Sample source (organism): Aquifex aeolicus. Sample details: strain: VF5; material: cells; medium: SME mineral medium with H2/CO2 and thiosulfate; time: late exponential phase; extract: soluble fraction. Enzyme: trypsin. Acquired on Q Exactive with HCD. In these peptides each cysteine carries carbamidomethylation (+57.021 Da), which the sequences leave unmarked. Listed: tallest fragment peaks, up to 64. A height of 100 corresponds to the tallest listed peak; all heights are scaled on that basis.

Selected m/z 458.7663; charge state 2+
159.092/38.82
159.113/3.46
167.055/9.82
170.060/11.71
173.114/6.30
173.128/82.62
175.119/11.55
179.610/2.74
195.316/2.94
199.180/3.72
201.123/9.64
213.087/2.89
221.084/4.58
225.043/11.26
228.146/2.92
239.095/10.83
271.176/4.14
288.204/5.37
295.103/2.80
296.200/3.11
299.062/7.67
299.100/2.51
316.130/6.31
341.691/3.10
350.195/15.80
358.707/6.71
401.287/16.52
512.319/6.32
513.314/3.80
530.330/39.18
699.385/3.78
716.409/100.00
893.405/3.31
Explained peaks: 716.409 is y5, 173.128 is a2, 530.330 is y4, 159.092 is Imm-W, 401.287 is y3, 350.195 is y5-NH3^2, 175.119 is y1, 201.123 is b2, 358.707 is y5^2, 512.319 is y4-H2O, 316.130 is internal-WE, 288.204 is y2, 271.176 is y2-NH3, 699.385 is y5-NH3
Leading candidate: SLWELIR (99%)
Modified residues: none; Chemical formula: C43H69N11O11; Mass error: +0.3 ppm; Share of listed intensity explained: 78%; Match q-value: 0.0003; Protein match: Glycogen phosphorylase (glgP, O66932); Position in protein: 420-426; Observed mass: 915.518 Da